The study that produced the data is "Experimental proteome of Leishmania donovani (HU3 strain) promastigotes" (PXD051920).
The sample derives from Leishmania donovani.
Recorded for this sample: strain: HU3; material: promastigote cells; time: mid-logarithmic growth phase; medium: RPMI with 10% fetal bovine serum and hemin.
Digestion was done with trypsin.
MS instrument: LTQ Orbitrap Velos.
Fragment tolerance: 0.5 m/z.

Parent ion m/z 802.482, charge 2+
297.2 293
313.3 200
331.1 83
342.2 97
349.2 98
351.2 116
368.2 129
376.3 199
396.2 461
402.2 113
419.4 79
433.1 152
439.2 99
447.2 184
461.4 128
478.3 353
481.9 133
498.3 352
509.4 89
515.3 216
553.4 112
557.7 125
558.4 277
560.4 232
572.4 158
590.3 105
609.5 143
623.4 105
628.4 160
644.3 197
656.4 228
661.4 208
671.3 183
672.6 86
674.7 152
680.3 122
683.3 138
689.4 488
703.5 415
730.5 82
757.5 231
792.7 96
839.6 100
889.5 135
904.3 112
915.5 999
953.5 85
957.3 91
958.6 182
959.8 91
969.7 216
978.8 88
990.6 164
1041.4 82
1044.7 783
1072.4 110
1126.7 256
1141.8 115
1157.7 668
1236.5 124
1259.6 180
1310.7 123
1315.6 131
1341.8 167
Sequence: VYALLELPAGVALFK (confidence 99%)
Theoretical neutral mass: 1602.9385 Da; Intensity explained: 36%; Bond coverage: 6 of 14; Precursor neutral mass: 1602.949 Da; Stretches of unproven order: V1-Y2, A3-L4, L7-V11, A12-L13, F14-K15
Explained peaks:
a(4): 419.4
b(4): 447.2
y(4): 478.3
b(5): 560.4
a(6): 661.4
b(6): 689.4
y(9): 915.5
y(10): 1044.7
b(11): 1126.7
y(11): 1157.7
b(13): 1310.7
y(13): 1341.8